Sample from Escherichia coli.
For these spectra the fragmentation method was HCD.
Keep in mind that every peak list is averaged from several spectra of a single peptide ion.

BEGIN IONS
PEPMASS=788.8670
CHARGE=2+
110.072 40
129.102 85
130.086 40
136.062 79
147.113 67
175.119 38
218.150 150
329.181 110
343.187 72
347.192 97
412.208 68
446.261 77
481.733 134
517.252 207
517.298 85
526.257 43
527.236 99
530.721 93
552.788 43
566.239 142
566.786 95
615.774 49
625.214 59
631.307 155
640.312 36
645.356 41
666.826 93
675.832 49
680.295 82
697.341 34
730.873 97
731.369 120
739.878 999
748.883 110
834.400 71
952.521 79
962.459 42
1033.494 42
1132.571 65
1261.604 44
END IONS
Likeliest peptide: RWS[+79.9663]DGLHQAVEAK, 99%
Chemical formula: C65H102N21O23P; Intensity explained: 85%; Cleavages seen: 8 of 12
Fragment annotation: immonium H = 110.07; y1-H2O = 129.10; y1-NH3 = 130.09; y1 = 147.11; y2 = 218.15; y3-H2O = 329.18; b2 = 343.19; y3 = 347.19; b3-H3PO4 = 412.21; y4 = 446.26; b8-H3PO4++ = 481.73; b9-H3PO4++ = 517.25; y5 = 517.30; b4-H3PO4 = 527.24; b8++ = 530.72; b9++ = 566.24; b10-H3PO4++ = 566.79; b10++ = 615.77; b4 = 625.21; b11-H3PO4++ = 631.31; y6 = 645.36; b12-H3PO4++ = 666.83; b11++ = 680.30; b6-H3PO4 = 697.34; prec-H3PO4++ = 739.88; b7-H3PO4 = 834.40; y9 = 952.52; b8-H3PO4 = 962.46; b9-H3PO4 = 1033.49; b10-H3PO4 = 1132.57; b11-H3PO4 = 1261.60